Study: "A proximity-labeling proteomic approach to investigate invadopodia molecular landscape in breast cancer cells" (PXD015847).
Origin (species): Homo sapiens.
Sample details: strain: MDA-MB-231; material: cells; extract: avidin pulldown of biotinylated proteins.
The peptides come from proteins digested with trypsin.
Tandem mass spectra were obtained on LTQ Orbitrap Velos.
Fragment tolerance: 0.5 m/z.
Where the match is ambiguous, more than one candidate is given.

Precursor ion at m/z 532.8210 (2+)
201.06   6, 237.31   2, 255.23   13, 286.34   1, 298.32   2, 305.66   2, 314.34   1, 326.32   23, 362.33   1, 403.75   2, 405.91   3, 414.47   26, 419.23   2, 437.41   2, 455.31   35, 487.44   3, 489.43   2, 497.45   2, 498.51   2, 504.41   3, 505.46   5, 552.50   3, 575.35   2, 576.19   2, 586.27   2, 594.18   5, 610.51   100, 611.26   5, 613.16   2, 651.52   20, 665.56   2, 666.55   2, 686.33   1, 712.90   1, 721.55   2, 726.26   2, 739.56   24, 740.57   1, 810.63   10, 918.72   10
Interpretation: [Formyl]-LLAEPVPGIK - fairly confident
Formula: C50H85N11O14; Theoretical neutral mass: 1063.6277 Da; Error: -0.3 ppm; Intensity explained: 82%; Backbone bonds with an ion: 6 of 9; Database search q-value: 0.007; Precursor neutral mass: 1063.627 Da; Order taken from the database: L1-L2, P7-I9
Fragment annotation: 237.31 = b2-H2O+, 255.23 = b2+, 298.32 = a3+, 326.32 = b3+, 405.91 = y8++, 414.47 = y4+, 437.41 = b4-H2O+, 455.31 = b4+, 552.50 = b5+, 610.51 = y6+, 651.52 = b6+, 721.55 = y7-H2O+, 739.56 = y7+, 740.57 = y7+ isotope, 810.63 = y8+, 918.72 = b9+